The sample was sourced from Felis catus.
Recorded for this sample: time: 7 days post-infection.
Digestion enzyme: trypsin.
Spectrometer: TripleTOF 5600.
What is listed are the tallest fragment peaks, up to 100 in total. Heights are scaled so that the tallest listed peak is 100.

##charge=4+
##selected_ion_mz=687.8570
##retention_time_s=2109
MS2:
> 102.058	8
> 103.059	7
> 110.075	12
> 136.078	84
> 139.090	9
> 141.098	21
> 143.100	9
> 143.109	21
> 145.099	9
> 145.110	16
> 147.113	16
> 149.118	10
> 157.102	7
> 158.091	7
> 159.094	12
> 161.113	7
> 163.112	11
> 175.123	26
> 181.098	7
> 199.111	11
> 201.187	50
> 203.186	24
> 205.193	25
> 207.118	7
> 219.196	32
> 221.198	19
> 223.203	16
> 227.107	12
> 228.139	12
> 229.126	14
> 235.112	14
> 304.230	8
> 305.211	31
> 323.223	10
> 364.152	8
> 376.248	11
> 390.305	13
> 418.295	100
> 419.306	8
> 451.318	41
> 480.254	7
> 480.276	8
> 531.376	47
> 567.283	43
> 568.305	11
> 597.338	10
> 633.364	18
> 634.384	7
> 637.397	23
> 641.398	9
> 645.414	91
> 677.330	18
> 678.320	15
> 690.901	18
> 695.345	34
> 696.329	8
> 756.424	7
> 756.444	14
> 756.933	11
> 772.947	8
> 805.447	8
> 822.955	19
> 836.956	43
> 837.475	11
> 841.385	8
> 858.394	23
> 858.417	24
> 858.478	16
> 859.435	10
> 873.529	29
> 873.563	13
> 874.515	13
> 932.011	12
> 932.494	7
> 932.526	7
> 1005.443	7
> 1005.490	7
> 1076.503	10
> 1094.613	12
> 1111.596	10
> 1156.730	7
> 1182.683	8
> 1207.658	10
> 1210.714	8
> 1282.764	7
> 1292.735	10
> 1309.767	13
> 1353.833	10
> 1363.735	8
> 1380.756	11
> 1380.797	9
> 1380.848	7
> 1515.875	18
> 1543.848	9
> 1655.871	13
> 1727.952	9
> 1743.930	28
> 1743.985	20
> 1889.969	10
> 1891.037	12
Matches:
1. [iTRAQ8plex]-RGDGRPPAVVAYEAFYQSSFAR (confidence 0.99)
PTMs: an iTRAQ 8-plex tag on the N-terminus
Molecular formula: C117[13C]7H186N35[15N]O35
Calculated monoisotopic mass: 2747.4087 Da
Mass error: -3.5 ppm
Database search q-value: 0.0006
Organism: Felis catus
Measured neutral mass: 2747.399 Da
Assigned peaks: [(136.078, "Imm-Y"), (158.091, "y1-NH3+"), (229.126, "y2-NH3+"), (305.211, "tag ion"), (364.152, "int AYE"), (480.254, "y4+"), (567.283, "y5+"), (597.338, "b9-NH3++"), (633.364, "b3+"), (677.330, "y6-H2O+"), (678.320, "y6-NH3+"), (690.901, "b11++"), (695.345, "y6+"), (836.956, "b13++"), (841.385, "y7-NH3+"), (858.417, "y7+"), (1005.490, "y8+"), (1076.503, "y9+"), (1094.613, "b8-NH3+"), (1210.714, "b9+"), (1292.735, "b10-NH3+"), (1309.767, "b10+"), (1380.797, "b11+"), (1515.875, "a12+"), (1543.848, "b12+"), (1655.871, "b13-NH3+"), (1743.930, "b14+"), (1891.037, "b15+")]